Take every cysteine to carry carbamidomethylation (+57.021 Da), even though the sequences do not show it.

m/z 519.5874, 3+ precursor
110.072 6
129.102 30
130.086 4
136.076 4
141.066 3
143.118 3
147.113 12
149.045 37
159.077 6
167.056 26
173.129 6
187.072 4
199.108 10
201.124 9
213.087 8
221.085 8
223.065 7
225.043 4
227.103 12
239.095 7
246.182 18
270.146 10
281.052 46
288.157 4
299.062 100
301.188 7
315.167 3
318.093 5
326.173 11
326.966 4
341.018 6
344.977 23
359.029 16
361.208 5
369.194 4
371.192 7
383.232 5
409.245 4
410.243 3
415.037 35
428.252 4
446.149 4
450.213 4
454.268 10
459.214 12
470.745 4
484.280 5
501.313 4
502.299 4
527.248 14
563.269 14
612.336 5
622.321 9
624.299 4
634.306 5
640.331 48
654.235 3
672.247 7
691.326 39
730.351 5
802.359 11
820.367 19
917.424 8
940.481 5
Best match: GEKPDLPEGASDDVK
Assignment confidence: almost certain, 99%
Lower-ranked matches: nothing close
Formula: C65H105N17O27
Theoretical neutral mass: 1555.7366 Da
Precursor error: +2.4 ppm
Matched intensity: 39%
Cleavages seen: 11 of 14
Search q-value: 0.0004
Protein: Gelsolin (gsna, A0A8M9P366)
Protein positions: 223-237
Precursor neutral mass: 1555.740 Da
Explained peaks:
y1 147.113
y2 246.182
y3 361.208
y5 563.269
y6 634.306
y7 691.326
y8 820.367
y9 917.424
y9^2+ 459.214
b2 187.072
b3 315.167
b5 527.248
b6 640.331
b7^2+ 369.194
y1-H2O 129.102
y1-NH3 130.086
y8-H2O 802.359
y9-H2O^2+ 450.213
b6-H2O 622.321
a2 159.077
a6 612.336
int. SDD 318.093
int. PDL 326.173
int. KPDL 454.268

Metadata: Derived from Danio rerio. Zebrafish carrying CRISPR knockout alleles of naa80, the actin N-terminal acetyltransferase, were used to test whether Naa80 acetylates actins in vivo. Skeletal muscle, heart and gut from wild-type, heterozygous and homozygous (two allele) adult fish were analysed by shotgun proteomics to read actin N-terminal acetylation status. The sample: material: gut; genotype: wild type. Proteolysis: trypsin. Data were collected with HCD fragmentation on Orbitrap Exploris 480.